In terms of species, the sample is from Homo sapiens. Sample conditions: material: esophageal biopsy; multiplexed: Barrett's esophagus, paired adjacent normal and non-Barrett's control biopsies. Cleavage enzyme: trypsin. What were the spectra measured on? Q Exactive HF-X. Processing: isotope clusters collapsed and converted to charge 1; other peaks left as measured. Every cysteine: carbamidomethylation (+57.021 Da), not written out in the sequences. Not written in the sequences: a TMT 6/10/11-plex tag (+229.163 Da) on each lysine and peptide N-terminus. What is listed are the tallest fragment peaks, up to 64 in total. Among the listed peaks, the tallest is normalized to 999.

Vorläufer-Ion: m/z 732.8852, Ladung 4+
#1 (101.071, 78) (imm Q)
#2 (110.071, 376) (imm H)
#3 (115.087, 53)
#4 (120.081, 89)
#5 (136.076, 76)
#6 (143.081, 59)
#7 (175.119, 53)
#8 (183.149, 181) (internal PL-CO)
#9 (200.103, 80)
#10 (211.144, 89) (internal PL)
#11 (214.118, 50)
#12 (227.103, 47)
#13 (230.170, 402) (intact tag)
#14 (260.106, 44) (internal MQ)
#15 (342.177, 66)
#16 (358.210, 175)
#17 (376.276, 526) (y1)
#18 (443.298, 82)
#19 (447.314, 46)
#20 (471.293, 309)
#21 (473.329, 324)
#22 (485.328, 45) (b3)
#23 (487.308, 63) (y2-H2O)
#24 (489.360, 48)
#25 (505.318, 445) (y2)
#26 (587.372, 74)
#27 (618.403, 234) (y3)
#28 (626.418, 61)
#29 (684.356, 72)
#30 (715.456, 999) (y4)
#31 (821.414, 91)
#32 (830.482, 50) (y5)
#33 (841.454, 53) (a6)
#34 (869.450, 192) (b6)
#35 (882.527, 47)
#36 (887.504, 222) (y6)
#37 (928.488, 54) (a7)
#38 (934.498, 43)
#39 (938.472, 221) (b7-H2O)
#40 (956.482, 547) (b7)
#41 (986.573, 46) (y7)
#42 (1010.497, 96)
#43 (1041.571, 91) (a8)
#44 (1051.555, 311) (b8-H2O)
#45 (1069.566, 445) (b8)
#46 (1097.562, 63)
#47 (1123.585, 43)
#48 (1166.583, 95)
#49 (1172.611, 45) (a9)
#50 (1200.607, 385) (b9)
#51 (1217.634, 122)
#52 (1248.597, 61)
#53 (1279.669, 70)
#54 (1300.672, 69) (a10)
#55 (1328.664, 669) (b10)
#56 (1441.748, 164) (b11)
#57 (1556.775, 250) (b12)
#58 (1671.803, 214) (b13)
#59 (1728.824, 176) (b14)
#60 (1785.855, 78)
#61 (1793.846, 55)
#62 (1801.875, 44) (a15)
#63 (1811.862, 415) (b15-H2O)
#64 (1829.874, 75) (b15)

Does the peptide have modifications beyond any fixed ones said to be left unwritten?
No.

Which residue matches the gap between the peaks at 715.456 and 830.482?
The gap is 115.026, which matches aspartate (D), residue mass 115.027.

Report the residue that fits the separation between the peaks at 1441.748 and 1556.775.
gap=115.027; residue=aspartate (D); residue mass=115.027

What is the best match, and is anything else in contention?
#1 ALASCHSLMQLDDGTLVGDPLEK (confidence 99%)

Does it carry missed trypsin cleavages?
No missed sites.